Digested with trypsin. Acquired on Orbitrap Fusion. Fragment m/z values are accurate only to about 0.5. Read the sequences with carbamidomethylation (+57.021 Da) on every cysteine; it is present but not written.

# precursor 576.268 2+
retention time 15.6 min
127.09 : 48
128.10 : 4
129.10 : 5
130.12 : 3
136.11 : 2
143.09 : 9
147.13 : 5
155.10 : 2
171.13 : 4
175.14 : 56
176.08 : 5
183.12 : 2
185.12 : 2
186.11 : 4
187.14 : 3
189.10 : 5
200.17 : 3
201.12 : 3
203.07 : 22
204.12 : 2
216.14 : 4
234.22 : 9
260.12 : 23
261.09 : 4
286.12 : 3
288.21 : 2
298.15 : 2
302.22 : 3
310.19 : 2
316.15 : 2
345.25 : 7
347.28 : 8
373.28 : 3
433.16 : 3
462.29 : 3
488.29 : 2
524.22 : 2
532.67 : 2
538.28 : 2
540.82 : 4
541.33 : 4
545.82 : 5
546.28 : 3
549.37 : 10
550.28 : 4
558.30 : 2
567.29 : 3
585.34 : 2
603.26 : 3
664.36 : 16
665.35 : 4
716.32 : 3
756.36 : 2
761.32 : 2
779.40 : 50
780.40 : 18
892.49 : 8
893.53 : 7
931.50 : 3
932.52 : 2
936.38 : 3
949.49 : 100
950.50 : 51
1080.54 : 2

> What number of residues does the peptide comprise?
Residues: 11.

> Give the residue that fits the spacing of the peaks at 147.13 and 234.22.
Observed 87.09, residue mass 87.03, matched to serine (S).

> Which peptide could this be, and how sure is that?
AMGLDDSDLSK [99%]

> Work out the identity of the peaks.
{"y1": 147.13, "y2": 234.22, "y3": 347.28, "y4": 462.29, "y5": 549.37, "y6": 664.36, "y7": 779.40, "y8": 892.49, "y9": 949.49, "y10": 1080.54, "y10++": 540.82, "b2": 203.07, "b3": 260.12, "b4": 373.28, "b5": 488.29, "b6": 603.26, "y1-H2O": 129.10, "y2-H2O": 216.14, "y7-H2O": 761.32, "y9-H2O": 931.50, "b2-H2O": 185.12, "b6-H2O": 585.34, "a2": 175.14, "a4": 345.25, "p-H2O++": 567.29, "y5 isotope": 550.28, "y6 isotope": 665.35, "y7 isotope": 780.40, "y9 isotope": 950.50}

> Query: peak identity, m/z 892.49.
m/z 892.49 is assigned as y8, that is, the last 8 residues (LDDSDLSK), charge 1+.

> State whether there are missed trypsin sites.
There are none.

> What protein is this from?
Dihydroxy-acid dehydratase (ilvD, A9A271), residues 24 to 34.